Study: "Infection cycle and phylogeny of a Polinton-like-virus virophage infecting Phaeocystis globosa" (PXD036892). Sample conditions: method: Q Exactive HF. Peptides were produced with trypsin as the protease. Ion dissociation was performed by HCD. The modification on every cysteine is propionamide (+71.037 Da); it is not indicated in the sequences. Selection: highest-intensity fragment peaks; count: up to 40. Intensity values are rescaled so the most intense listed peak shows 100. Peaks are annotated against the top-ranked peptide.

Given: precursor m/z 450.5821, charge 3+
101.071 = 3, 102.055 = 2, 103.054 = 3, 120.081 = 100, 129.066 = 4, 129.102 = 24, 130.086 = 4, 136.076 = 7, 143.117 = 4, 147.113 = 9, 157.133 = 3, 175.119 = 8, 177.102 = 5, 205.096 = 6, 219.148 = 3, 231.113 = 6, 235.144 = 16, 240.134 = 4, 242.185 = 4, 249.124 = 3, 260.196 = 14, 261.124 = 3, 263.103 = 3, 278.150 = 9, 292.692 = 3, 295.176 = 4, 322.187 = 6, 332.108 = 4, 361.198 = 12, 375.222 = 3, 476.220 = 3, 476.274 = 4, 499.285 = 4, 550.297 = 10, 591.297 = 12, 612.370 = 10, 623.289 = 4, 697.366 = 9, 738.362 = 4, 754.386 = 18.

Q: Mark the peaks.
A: {"y1": 147.113, "y2": 260.196, "y3": 375.222, "y4": 476.274, "y5": 591.297, "y6": 738.362, "b2": 129.066, "b5": 499.285, "b6": 612.370, "y1-H2O": 129.102, "y1-NH3": 130.086, "y2-H2O": 242.185, "a2": 101.071, "internal FD": 263.103, "internal DTD": 332.108, "Imm-E": 102.055, "Imm-F": 120.081}

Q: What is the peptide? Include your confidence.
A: AGLKELFDTDLK
Confidence: very high
Lower-ranked matches: none

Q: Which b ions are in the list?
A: b2, b5 and b6.

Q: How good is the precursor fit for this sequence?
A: The m/z should be 450.5819 in theory, so the error is +0.5 ppm.